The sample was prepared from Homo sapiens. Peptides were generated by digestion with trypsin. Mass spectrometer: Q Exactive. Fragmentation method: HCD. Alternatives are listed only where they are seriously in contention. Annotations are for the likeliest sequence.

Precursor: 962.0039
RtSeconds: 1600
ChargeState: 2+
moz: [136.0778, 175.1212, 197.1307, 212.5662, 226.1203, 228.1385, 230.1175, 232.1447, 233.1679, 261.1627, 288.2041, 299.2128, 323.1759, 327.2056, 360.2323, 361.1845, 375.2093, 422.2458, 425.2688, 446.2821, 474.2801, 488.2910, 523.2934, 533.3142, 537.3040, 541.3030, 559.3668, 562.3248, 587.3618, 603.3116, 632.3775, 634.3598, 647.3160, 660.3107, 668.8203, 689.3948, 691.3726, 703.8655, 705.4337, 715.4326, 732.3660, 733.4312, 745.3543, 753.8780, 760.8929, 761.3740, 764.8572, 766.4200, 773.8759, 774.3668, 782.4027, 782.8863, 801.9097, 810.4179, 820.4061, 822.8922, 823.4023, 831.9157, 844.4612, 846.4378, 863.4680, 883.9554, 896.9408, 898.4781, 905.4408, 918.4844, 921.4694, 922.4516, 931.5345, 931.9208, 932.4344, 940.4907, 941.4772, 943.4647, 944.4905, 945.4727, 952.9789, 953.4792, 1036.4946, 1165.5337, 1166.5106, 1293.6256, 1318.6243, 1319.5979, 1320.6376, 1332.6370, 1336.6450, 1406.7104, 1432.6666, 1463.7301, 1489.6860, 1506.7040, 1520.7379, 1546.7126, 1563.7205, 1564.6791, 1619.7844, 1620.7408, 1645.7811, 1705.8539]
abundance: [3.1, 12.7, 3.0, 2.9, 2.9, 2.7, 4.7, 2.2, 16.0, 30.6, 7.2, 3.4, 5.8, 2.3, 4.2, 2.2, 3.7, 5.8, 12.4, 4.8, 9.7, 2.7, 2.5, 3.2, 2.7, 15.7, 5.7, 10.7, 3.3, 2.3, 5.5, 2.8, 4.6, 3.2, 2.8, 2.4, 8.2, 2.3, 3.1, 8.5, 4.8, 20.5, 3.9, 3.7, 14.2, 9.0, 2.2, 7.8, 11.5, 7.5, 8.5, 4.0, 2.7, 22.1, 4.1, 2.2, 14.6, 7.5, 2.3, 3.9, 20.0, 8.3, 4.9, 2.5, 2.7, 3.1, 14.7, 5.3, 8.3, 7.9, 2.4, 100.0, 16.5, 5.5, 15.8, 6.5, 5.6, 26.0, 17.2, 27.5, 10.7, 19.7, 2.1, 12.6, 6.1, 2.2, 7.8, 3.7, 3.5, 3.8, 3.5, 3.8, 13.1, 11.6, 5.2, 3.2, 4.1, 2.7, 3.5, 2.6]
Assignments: 175.12 -> y1 +R | 288.20 -> y2 +L | 425.27 -> y3 +H | 562.32 -> y4 +H | 691.37 -> y5 +E | 820.41 -> y6 +E | 921.47 -> y7 +T | 1036.49 -> y8 +D | 1165.53 -> y9 +E | 1336.65 -> y10 +K[+43.0058] | 668.82 -> y10++ | 753.88 -> y12++ +GI | 782.40 -> y13++ +G | 831.92 -> y14++ +V | 905.44 -> y15++ +F | 261.16 -> b2 +IF | 360.23 -> b3 +V | 474.28 -> b5 +GG | 587.36 -> b6 +I | 1318.62 -> y10-H2O | 1319.60 -> y10-NH3 | 660.31 -> y10-NH3++ | 1432.67 -> y11-NH3 | 1489.69 -> y12-NH3 | 745.35 -> y12-NH3++ | 1546.71 -> y13-NH3 | 773.88 -> y13-NH3++ | 1645.78 -> y14-NH3 | 823.40 -> y14-NH3++ | 896.94 -> y15-NH3++ | 233.17 -> a2 | 446.28 -> a5 | 559.37 -> a6 | 952.98 -> p-H2O++ | 953.48 -> p-NH3++ | 228.14 -> internal GGI | 327.21 -> internal VGGI
Best candidate: IFVGGIK[+43.0058]EDTEEHHLR
Estimated probability: 40%
Next best: LFVGGIK[+43.0058]EDTEEHHLR, probability 40%; [+43.0058]-IFVGGIKEDTEEHHLR, probability 10%
Neutral mass: 1921.993 Da